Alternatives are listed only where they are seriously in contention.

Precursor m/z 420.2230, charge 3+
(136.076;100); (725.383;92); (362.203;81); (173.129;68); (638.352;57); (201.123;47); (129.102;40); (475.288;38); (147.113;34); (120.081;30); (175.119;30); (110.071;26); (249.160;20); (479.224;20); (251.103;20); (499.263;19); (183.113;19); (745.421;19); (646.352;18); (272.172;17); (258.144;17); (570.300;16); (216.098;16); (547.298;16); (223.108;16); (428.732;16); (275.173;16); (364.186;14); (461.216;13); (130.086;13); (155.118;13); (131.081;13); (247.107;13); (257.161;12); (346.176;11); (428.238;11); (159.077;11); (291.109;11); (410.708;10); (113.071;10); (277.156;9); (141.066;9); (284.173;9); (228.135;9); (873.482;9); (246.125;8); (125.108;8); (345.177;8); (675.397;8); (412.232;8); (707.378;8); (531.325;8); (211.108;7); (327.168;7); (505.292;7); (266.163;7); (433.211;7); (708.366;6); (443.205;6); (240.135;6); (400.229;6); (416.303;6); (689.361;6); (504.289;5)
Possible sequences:
* (+42.01)-EHLGPLASGAHK: 35%
Assigned peaks: 110.071 (imm H), 129.102 (y1-H2O), 130.086 (y1-NH3), 147.113 (y1), 266.163 (y2-H2O), 284.173 (y2), 291.109 (b2-H2O), 412.232 (y4), 461.216 (b4-H2O), 479.224 (b4), 499.263 (y5), 570.300 (y6), 689.361 (b6)

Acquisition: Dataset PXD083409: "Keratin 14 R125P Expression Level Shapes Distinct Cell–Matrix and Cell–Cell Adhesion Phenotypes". Organism of origin: Homo sapiens. Sample conditions: material: integrin adhesion complexes from keratinocytes; time: 72 h culture; extract: DTBP-crosslinked integrin adhesion complex isolation, in-gel trypsin digestion. Proteins were subjected to digestion with trypsin. The mass spectrometer used for acquisition was Q Exactive HF.